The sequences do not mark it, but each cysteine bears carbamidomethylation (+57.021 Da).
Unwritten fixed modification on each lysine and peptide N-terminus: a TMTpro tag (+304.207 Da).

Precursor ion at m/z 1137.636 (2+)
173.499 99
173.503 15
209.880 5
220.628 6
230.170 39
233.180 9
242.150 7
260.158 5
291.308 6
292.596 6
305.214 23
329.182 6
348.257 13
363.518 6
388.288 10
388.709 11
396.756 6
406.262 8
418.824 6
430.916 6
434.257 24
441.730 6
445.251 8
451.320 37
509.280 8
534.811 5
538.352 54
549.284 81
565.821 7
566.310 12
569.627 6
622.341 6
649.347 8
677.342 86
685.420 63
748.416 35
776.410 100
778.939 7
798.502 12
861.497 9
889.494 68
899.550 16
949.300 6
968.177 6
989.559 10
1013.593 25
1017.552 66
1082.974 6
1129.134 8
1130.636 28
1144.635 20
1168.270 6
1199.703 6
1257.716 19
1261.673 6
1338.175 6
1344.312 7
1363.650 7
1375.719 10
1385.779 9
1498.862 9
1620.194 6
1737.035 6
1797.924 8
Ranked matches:
* EDQVIQLMNTIFSK - almost certain, 99%
Mods: only the fixed ones | Elemental formula: C89[13C]14H170N20[15N]4O30S | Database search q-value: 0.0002 | From protein: Dolichyl-diphosphooligosaccharide--protein glycosyltransferase subunit 2 (Rpn2, P25235) | Location: 230-243 | Measured neutral mass: 2273.257 Da | Order taken from the database: none
Peak labels:
| m/z | ion |
|---|---|
| 242.150 | internal-IQ |
| 305.214 | whole tag |
| 329.182 | internal-NTI |
| 406.262 | a1 |
| 434.257 | b1 |
| 451.320 | y1 |
| 538.352 | y2 |
| 549.284 | b2 |
| 649.347 | a3 |
| 677.342 | b3 |
| 685.420 | y3 |
| 748.416 | a4 |
| 776.410 | b4 |
| 798.502 | y4 |
| 861.497 | a5 |
| 889.494 | b5 |
| 899.550 | y5 |
| 989.559 | a6 |
| 1013.593 | y6 |
| 1017.552 | b6 |
| 1130.636 | b7 |
| 1144.635 | y7 |
| 1257.716 | y8 |
| 1261.673 | b8 |
| 1375.719 | b9 |
| 1385.779 | y9 |
| 1498.862 | y10 |

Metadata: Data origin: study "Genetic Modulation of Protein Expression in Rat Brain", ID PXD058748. The biological material was derived from Rattus norvegicus. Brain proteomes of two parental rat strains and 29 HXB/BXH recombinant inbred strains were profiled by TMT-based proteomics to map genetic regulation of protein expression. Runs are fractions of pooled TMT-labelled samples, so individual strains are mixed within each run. Experimental condition: material: whole brain. Digestion protease: trypsin. Acquisition: HCD on Orbitrap Fusion.